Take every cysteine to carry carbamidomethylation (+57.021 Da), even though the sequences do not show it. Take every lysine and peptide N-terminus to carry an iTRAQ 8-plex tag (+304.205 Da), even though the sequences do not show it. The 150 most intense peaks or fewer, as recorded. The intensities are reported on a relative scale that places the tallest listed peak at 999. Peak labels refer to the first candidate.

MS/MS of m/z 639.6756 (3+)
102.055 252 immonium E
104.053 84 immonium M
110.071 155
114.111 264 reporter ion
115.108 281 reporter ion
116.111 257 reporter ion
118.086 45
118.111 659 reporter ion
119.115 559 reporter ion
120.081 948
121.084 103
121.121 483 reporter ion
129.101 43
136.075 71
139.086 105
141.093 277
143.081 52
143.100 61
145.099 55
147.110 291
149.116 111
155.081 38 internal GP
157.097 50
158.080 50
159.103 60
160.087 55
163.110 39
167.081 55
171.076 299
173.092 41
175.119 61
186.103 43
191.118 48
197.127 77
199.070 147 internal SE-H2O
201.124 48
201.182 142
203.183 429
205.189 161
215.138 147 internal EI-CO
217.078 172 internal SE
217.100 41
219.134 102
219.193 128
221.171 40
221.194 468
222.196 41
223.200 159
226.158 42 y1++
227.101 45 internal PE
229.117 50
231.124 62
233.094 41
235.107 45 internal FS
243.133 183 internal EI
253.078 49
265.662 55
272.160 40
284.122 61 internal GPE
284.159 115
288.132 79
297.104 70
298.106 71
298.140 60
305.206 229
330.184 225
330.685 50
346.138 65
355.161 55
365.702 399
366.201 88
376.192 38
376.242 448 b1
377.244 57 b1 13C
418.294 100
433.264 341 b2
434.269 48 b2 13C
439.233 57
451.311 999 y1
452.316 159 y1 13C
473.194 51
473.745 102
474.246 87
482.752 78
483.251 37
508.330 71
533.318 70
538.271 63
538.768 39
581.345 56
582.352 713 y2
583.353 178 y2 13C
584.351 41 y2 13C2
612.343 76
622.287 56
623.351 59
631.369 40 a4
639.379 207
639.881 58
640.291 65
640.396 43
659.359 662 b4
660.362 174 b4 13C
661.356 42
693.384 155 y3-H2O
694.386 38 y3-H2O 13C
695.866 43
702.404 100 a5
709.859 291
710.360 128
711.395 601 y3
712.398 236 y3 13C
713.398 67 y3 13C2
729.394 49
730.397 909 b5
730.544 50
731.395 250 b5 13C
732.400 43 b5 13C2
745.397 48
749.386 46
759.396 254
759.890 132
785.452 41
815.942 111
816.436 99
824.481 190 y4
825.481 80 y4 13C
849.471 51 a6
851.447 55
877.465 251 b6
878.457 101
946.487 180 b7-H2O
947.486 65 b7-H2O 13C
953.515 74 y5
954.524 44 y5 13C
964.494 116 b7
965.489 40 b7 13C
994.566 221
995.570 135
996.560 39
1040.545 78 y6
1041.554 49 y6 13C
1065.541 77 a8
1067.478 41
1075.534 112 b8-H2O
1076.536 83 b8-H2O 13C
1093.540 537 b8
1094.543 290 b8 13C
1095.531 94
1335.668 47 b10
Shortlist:
* AGPEAFSEIEMK	near certain
Molecular formula: C71[13C]14H137N19[15N]2O26S | Theoretical neutral mass: 1916.0175 Da | Explained intensity: 55% | Specificity: one end was not made by the enzyme | Order not fixed by the main ion series: P3-E4

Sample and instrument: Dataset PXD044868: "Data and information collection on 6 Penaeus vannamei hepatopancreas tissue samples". The sample was obtained from Penaeus vannamei. Sample details: material: hepatopancreas; treatment: white spot syndrome virus infection; time: 12 h post infection. Enzyme: trypsin. For these measurements the instrument was Q Exactive HF.